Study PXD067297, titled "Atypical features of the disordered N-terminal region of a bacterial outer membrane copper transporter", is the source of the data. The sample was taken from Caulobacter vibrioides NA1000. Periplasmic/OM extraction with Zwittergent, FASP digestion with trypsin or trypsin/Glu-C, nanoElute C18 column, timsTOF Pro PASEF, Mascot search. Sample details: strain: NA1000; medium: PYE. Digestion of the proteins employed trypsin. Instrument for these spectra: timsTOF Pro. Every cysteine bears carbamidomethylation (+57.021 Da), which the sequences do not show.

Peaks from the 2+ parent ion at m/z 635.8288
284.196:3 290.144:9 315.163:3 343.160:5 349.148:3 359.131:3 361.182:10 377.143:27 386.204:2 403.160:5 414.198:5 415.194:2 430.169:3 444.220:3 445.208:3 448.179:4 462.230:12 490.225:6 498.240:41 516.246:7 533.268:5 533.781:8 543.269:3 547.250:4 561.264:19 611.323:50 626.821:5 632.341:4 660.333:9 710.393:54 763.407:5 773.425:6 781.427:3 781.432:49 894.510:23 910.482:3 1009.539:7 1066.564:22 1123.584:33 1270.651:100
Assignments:
* 290.144 = y2 +DR
* 361.182 = y3 +A
* 498.240 = y4 +H
* 611.323 = y5 +I
* 710.393 = y6 +V
* 781.432 = y7 +A
* 894.510 = y8 +L
* 1009.539 = y9 +D
* 1066.564 = y10 +G
* 533.781 = y10(2+)
* 1123.584 = y11 +G
* 377.143 = b4
* 490.225 = b5 +L
* 561.264 = b6 +A
* 660.333 = b7 +V
* 773.425 = b8 +I
* 910.482 = b9 +H
* 763.407 = y7-H2O
* 359.131 = b4-H2O
* 349.148 = a4
* 462.230 = a5
* 533.268 = a6
* 632.341 = a7
* 626.821 = precursor-H2O(2+)
* 1270.651 = precursor
* 284.196 = int. LAV
* 343.160 = int. GGDL
Assignment: FGGDLAVIHADR
Estimated confidence: 0.99
Formula: C56H87N17O17
Backbone bonds with an ion: 10 of 11
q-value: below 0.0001
Protein's organism: Caulobacter vibrioides
Neutral mass: 1269.643 Da